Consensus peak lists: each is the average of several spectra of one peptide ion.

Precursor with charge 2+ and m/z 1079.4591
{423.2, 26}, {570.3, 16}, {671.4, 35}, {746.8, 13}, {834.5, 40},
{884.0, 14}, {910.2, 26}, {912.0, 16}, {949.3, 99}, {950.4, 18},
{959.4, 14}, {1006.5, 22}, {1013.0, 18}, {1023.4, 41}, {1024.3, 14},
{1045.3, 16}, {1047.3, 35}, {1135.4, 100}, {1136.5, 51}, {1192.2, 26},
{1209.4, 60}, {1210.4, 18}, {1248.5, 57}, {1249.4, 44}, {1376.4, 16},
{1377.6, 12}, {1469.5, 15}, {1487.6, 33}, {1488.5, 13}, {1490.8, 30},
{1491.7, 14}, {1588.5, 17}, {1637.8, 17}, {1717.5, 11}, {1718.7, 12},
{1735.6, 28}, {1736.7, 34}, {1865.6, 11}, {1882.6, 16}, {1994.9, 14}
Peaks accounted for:
ion	m/z
y3	423.2
y4	570.3
y5	671.4
y6	834.5
y13++	884.0
b7	910.2
y7	949.3
y7 13C	950.4
y15-H2O++	1013.0
b8	1023.4
b8 13C	1024.3
y8	1135.4
y8 13C	1136.5
b9	1209.4
b9 13C	1210.4
y9	1248.5
y9 13C	1249.4
y10	1376.4
y10 13C	1377.6
b11-H2O	1469.5
b11	1487.6
b11 13C	1488.5
y11	1490.8
y11 13C	1491.7
b12	1588.5
y12	1637.8
b13-H2O	1717.5
b13	1735.6
b13 13C	1736.7
b14-NH3	1865.6
b14	1882.6
b15-NH3	1994.9
Rank 1: DFEEM[+15.9949]NQLWDYTFFEK (0.99)
Molecular formula: C100H132N20O32S; Theoretical neutral mass: 2156.9037 Da; Protein match: Actin-related protein 2 (arp2, Q9UUJ1); Position in protein: 78-93; Protein's organism: Schizosaccharomyces pombe; Order not shown by the fragments: D1-E3, E15-K16

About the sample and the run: The origin of the sample is Schizosaccharomyces pombe. Fragmented using CID. Low-resolution MS/MS; allow 0.5 m/z on fragment masses.